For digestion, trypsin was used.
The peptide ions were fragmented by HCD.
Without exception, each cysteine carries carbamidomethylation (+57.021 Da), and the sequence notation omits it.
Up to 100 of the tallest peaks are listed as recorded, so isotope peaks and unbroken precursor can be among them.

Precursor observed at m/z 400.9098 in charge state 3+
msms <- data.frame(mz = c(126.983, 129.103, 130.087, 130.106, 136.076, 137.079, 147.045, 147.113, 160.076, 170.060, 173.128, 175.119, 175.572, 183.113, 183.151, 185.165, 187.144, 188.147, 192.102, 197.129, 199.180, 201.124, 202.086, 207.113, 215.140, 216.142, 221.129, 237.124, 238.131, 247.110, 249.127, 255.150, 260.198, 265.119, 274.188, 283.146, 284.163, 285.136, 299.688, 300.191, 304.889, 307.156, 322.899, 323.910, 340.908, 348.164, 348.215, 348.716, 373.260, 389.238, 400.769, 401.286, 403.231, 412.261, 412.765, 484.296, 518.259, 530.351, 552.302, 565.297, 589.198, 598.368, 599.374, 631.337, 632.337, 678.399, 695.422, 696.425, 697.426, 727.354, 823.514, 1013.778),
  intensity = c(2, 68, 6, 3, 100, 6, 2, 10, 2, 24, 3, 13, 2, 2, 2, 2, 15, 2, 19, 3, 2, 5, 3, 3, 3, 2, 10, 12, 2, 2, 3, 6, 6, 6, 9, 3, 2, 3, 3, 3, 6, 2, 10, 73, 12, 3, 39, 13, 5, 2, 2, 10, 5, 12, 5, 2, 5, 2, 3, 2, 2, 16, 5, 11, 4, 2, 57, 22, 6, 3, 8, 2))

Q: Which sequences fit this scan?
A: YTIKPPQVVR
Estimated probability: 99%

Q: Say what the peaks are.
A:
- y_1 +R, 175.12
- y_2 +V, 274.19
- y_3 +V, 373.26
- y_5 +PQ, 598.37
- y_5 2+, 299.69
- y_6 +P, 695.42
- y_6 2+, 348.22
- y_7 +K, 823.51
- y_7 2+, 412.26
- b_2 +YT, 265.12
- y_6-NH3, 678.40
- b_2-H2O, 247.11
- a_2, 237.12
- int TI-CO, 187.14
- int TI-H2O, 197.13
- int TI, 215.14
- immonium Y, 136.08
- immonium Y M+1, 137.08
- int TI-CO M+1, 188.15
- y_5 2+ M+1, 300.19
- y_6 2+ M+1, 348.72
- y_7 2+ M+1, 412.77
- y_5 M+1, 599.37
- y_6 M+1, 696.43
- y_6 M+2, 697.43

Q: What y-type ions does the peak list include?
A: y1, y2, y3, y5, y6 and y7.

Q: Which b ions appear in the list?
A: b2.